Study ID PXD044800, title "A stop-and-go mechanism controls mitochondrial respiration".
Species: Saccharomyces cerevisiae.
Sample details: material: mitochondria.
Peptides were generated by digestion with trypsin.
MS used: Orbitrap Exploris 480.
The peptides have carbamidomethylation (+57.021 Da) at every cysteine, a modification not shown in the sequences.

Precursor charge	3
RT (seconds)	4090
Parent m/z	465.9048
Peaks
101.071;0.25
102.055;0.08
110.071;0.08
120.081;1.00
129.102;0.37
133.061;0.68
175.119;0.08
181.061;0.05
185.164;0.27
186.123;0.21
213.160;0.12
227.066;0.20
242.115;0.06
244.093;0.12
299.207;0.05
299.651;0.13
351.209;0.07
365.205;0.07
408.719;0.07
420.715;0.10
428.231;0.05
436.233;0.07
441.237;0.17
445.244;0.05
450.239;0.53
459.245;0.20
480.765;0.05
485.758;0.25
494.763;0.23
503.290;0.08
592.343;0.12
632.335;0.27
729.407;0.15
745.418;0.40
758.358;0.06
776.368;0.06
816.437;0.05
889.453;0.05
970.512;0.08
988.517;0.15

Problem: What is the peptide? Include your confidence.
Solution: VLEHLHSTAFQN (99%)

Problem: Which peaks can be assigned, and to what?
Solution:
y1+	133.061
b2+	213.160
b5+	592.343
b6+	729.407
b6++	365.205
b7+	816.437
b7++	408.719
b8++	459.245
b9+	988.517
b9++	494.763
b11++	632.335
y2-NH3+	244.093
b8-H2O++	450.239
b9-H2O+	970.512
b9-H2O++	485.758
a2+	185.164
immonium Q	101.071
immonium E	102.055
immonium H	110.071
immonium F	120.081